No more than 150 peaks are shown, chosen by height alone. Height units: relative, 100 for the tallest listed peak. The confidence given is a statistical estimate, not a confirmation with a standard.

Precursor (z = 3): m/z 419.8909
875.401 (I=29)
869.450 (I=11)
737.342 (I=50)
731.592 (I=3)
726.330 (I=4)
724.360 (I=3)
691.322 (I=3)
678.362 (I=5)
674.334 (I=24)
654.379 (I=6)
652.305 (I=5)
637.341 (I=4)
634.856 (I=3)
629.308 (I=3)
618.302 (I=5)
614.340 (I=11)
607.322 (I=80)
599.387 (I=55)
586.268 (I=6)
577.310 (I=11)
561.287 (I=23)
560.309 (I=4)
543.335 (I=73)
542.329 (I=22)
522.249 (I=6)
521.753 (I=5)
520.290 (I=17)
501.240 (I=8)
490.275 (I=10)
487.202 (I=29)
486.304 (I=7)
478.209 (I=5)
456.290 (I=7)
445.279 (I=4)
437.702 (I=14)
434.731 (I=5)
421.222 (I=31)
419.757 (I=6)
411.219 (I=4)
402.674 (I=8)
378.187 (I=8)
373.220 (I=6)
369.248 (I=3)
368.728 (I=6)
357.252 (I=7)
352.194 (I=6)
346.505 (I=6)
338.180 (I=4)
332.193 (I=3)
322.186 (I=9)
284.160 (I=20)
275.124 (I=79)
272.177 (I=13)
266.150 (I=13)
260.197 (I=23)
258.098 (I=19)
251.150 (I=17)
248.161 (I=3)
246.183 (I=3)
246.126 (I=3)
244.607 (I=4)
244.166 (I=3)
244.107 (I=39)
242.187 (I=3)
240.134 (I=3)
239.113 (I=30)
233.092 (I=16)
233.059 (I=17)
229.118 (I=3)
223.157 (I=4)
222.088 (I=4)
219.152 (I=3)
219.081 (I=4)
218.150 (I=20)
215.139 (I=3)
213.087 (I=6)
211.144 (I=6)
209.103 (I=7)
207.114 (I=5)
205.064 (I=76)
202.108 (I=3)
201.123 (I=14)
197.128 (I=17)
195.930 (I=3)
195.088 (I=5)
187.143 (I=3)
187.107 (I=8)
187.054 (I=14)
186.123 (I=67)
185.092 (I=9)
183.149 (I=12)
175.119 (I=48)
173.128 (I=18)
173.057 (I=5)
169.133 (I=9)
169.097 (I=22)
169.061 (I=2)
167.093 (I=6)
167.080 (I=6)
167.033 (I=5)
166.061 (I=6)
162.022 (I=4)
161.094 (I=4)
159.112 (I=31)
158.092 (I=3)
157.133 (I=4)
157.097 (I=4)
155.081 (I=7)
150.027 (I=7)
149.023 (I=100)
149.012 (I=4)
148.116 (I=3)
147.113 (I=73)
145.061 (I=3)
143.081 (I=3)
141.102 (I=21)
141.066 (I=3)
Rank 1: HHPDVEPSVLK
Confidence: 0.98
PTMs: none
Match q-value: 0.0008
Protein match: Sulfotransferase domain-containing protein (hst-3.2, Q4TTA0)
Residues: 258-268
Measured neutral mass: 1256.651 Da
Order not shown by the fragments: P3-D4, P7-V9
Assigned peaks: 147.113 -> y1; 148.116 -> y1 isotope; 215.139 -> y4-NH3(2+); 242.187 -> y2-H2O; 244.107 -> b4(2+); 244.607 -> b4(2+) isotope; 260.197 -> y2; 272.177 -> y5(2+); 275.124 -> b2; 487.202 -> b4; 586.268 -> b5; 654.379 -> y6-H2O; 869.450 -> y8-NH3

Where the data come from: Derived from Caenorhabditis elegans. Protein cleavage by trypsin. Instrument of acquisition: Q Exactive. The peak lists were processed by MaxQuant, which moves fragments of known charge to their 1+ m/z.